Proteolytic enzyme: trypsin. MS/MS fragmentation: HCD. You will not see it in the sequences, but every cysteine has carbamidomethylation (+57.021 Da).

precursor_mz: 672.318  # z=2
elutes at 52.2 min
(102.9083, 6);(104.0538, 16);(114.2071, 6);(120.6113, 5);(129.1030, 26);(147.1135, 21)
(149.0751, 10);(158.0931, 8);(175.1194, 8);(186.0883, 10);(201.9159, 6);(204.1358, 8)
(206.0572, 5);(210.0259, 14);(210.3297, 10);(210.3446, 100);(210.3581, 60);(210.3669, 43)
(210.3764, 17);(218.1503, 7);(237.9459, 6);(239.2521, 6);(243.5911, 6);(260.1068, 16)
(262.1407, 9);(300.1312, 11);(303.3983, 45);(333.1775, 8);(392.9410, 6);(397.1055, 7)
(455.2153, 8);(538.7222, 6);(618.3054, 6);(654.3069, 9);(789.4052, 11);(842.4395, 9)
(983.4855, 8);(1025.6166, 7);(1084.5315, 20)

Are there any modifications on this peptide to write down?
Nope.

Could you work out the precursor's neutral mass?
1342.621 Da, the result of (m/z minus 1.00728) times 2.

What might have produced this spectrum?
MQTGHVEVEADK (0.99)

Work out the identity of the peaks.
  129.1030 y1-H2O
  147.1135 y1
  1084.5315 y10
  104.0538 Imm-M
  260.1068 b2
  789.4052 y7
  262.1407 y2
  654.3069 b6
  455.2153 y8-NH3^2
  983.4855 y9
  333.1775 y3